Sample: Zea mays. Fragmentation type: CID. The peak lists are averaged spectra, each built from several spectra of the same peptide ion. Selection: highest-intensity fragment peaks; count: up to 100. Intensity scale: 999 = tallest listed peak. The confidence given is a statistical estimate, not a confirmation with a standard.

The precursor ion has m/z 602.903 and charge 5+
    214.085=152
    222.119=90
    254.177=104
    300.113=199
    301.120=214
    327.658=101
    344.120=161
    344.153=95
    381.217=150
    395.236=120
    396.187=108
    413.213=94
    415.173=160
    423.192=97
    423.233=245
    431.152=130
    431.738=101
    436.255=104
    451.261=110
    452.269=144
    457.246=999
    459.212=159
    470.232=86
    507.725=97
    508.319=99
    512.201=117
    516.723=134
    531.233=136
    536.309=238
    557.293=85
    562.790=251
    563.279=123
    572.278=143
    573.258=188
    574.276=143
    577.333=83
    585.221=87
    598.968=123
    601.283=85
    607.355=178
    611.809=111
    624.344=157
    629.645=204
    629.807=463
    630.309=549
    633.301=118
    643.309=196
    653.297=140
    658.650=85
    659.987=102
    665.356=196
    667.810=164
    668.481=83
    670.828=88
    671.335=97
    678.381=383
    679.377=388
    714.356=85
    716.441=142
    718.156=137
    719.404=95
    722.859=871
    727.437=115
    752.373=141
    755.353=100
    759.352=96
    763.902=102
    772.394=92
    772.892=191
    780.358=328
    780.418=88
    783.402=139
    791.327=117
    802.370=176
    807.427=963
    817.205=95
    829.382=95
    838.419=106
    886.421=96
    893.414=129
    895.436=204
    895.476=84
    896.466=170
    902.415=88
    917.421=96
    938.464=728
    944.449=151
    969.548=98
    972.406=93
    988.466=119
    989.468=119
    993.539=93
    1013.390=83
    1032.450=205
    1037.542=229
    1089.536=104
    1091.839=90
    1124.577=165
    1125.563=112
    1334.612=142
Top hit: TALHLAAEMVSPDMVSVLLDHHADPNAR
Confidence: 0.99
Mods: none
Chemical formula: C129H208N38O41S2
Theoretical neutral mass: 3009.4801 Da
Intensity explained: 58%
Order taken from the database: T1-H4, D13-M14, P25-R28
Matched peaks: 300.11 -> internal-SPD, 344.12 -> internal-PDM, 395.24 -> a4, 423.23 -> b4, 431.15 -> internal-SPDM, 457.25 -> y4, 459.21 -> y8²⁺, 507.73 -> y9-H2O²⁺, 508.32 -> a5, 516.72 -> y9²⁺, 536.31 -> b5, 562.79 -> b11²⁺, 572.28 -> y5, 573.26 -> y10²⁺, 607.36 -> b6, 629.65 -> y17³⁺, 629.81 -> y11²⁺, 630.31 -> y11²⁺ 13C, 643.31 -> y6, 658.65 -> y18³⁺, 670.83 -> y12-NH3²⁺, 671.34 -> y12-NH3²⁺ 13C, 678.38 -> b7, 679.38 -> y12²⁺, 714.36 -> y13-NH3²⁺, 722.86 -> y13²⁺, 763.90 -> y14-NH3²⁺, 772.39 -> y14²⁺, 780.36 -> y7, 807.43 -> b8, 829.38 -> y15-NH3²⁺, 886.42 -> y16-H2O²⁺, 895.44 -> y16²⁺, 917.42 -> y8, 938.46 -> b9, 1032.45 -> y9, 1037.54 -> b10, 1124.58 -> b11, 1125.56 -> b11 13C